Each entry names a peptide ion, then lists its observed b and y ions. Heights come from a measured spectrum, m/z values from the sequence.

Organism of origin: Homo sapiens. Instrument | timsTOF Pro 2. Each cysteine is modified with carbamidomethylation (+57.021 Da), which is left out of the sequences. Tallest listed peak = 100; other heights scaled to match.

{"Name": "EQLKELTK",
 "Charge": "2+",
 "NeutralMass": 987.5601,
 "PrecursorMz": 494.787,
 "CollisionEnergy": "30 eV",
 "Mz": [248.160, 258.108, 361.245, 371.193, 490.287, 618.382, 628.330, 731.466, 741.414, 842.462, 859.525],
 "y": [6, 40, 64, 22, 27, 52, 40, 100, 44, 38, 17],
 "ion": ["y2", "b2", "y3", "b3", "y4", "y5", "b5", "y6", "b6", "b7", "y7"]}

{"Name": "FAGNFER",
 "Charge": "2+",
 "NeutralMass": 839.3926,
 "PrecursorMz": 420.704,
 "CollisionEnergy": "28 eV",
 "Mz": [390.177, 451.230, 565.273, 622.294, 666.288, 693.331],
 "y": [18, 18, 8, 84, 27, 100],
 "ion": ["b4", "y3", "y4", "y5", "b6", "y6"]}

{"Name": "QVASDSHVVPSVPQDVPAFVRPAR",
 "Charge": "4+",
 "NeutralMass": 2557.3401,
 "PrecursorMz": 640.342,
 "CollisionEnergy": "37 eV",
 "Mz": [457.272, 506.806, 564.320, 588.262, 628.349, 676.875, 725.321, 726.410, 745.447, 769.926, 816.484, 818.452, 824.390, 867.986, 907.458, 913.537, 923.458, 1012.605, 1030.526, 1107.543, 1352.743],
 "y": [93, 82, 100, 52, 49, 73, 28, 57, 75, 33, 32, 48, 53, 42, 30, 65, 74, 27, 24, 32, 47],
 "ion": ["y8^2", "y9^2", "y10^2", "b6", "y11^2", "y12^2", "b7", "y13^2", "y6", "y14^2", "y7", "y15^2", "b8", "y16^2", "b18^2", "y8", "b9", "y9", "b20^2", "b11", "y12"]}

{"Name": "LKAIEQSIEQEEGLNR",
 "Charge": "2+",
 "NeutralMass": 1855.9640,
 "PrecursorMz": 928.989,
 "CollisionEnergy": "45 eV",
 "Mz": [289.162, 313.223, 555.350, 683.409, 845.411, 883.525, 1012.567, 1174.570, 1431.671, 1544.755, 1682.859],
 "y": [84, 94, 100, 93, 84, 24, 60, 11, 47, 22, 12],
 "ion": ["y2", "b3", "b5", "b6", "y7", "b8", "b9", "y10", "y12", "y13", "b15"]}

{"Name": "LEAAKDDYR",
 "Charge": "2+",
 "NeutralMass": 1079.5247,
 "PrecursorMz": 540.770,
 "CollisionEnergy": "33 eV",
 "Mz": [243.134, 314.171, 338.182, 385.208, 453.209, 568.236, 628.330, 696.331, 743.357, 767.368, 838.405, 967.448],
 "y": [47, 25, 76, 100, 32, 33, 5, 55, 33, 29, 40, 19],
 "ion": ["b2", "b3", "y2", "b4", "y3", "y4", "b6", "y5", "b7", "y6", "y7", "y8"]}

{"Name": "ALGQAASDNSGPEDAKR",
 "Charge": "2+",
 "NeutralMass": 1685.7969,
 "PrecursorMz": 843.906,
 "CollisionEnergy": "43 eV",
 "Mz": [441.246, 489.278, 512.283, 714.342, 715.373, 772.395, 859.427, 973.470, 1088.497, 1175.529, 1198.533, 1246.566, 1313.560, 1317.603, 1512.693],
 "y": [46, 38, 42, 13, 100, 52, 30, 33, 24, 44, 26, 21, 38, 7, 17],
 "ion": ["b5", "y4", "b6", "b8", "y6", "y7", "y8", "y9", "y10", "y11", "b13", "y12", "b14", "y13", "b16"]}

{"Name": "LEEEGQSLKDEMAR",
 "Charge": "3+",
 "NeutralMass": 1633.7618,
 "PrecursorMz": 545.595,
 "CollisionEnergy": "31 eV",
 "Mz": [243.134, 246.156, 372.177, 375.184, 377.197, 475.242, 501.219, 506.239, 567.782, 621.266, 632.304, 686.299, 696.825, 749.361, 761.346, 773.331, 862.445, 949.477, 1077.536, 1134.557, 1263.600],
 "y": [24, 16, 19, 26, 25, 19, 22, 33, 78, 40, 20, 14, 100, 25, 98, 19, 20, 49, 19, 15, 9],
 "ion": ["b2", "y2", "b3", "y6^2", "y3", "y8^2", "b4", "y4", "y10^2", "y5", "y11^2", "b6", "y12^2", "y6", "y13^2", "b7", "y7", "y8", "y9", "y10", "y11"]}

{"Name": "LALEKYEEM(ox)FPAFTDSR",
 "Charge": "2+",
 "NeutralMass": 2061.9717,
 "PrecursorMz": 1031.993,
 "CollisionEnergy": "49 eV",
 "Mz": [478.226, 793.384, 847.456, 1087.488, 1216.530, 1345.573, 1508.636],
 "y": [100, 54, 84, 64, 51, 27, 39],
 "ion": ["y4", "y7", "b7", "y9", "y10", "y11", "y12"]}

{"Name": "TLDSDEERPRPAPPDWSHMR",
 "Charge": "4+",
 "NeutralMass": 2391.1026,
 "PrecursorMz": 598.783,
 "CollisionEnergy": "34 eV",
 "Mz": [265.629, 306.159, 417.198, 443.218, 513.235, 530.250, 532.225, 675.330, 684.331, 716.330, 781.384, 790.310, 831.357, 838.897, 928.409, 1025.462, 1096.499, 1109.503, 1193.552],
 "y": [82, 66, 94, 53, 58, 74, 77, 76, 19, 82, 42, 8, 36, 100, 31, 52, 23, 83, 37],
 "ion": ["y4^2", "y2", "b4", "y3", "y8^2", "y4", "b5", "y11^2", "b12^2", "y5", "b14^2", "b7", "y6", "b15^2", "y7", "y8", "y9", "b19^2", "y10"]}

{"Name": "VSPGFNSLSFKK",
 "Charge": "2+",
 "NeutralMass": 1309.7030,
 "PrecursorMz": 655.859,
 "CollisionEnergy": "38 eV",
 "Mz": [509.308, 970.536, 1027.557, 1124.610, 1211.642],
 "y": [100, 57, 46, 18, 68],
 "ion": ["y4", "y8", "y9", "y10", "y11"]}